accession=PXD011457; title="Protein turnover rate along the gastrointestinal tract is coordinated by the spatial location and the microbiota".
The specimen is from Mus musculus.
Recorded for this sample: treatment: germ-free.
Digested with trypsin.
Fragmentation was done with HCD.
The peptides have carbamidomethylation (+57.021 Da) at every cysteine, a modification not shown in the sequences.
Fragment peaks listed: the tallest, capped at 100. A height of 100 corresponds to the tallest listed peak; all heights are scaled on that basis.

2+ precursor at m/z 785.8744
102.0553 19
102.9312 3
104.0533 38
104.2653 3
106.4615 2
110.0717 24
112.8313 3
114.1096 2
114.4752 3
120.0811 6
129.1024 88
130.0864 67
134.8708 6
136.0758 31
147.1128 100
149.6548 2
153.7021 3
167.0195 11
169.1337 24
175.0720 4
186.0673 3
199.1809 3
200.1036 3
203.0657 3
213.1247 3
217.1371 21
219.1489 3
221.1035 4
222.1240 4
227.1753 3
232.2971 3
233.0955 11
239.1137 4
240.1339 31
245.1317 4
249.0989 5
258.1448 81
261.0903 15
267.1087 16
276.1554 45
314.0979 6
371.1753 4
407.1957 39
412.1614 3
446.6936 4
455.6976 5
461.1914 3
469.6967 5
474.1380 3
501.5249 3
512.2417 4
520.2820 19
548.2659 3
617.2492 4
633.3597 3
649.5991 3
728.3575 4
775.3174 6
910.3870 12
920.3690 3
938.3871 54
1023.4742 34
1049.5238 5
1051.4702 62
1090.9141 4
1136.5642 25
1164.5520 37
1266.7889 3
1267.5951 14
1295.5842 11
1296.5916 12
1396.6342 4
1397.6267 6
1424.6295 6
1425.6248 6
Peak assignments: y1 +K (147.1128), y2 +E (276.1554), y3 +M (407.1957), y4 +L (520.2820), y5 +I (633.3597), y12²⁺ (728.3575), b2 +DS (203.0657), b5 +EER (617.2492), b7 +AS (775.3174), b8 +Y (938.3871), b8²⁺ (469.6967), b9 +I (1051.4702), b10 +L (1164.5520), b11 +M (1295.5842), b12 +E (1424.6295), y1-H2O (129.1024), y1-NH3 (130.0864), y2-H2O (258.1448), b3-H2O (314.0979), b8-H2O (920.3690), b8-NH3²⁺ (461.1914), a2 (175.0720), a8 (910.3870), a9 (1023.4742), a10 (1136.5642), a11 (1267.5951), a12 (1396.6342), int IL-CO (199.1809), int LM-CO (217.1371), int IL (227.1753), int ME-CO (233.0955), int LM (245.1317), int ME (261.0903), Imm-E (102.0553), Imm-M (104.0533), Imm-Y (136.0758), b11 iso1 (1296.5916), a12 iso1 (1397.6267), b12 iso1 (1425.6248)
Proposed sequence: DSEERASYILMEK
Estimated confidence: confident, 99%
Molecular formula: C66H107N17O25S
Theoretical neutral mass: 1569.7345 Da
Precursor mass error: -0.1 ppm
Share of listed intensity explained: 81%
Cleavages seen: 9 of 12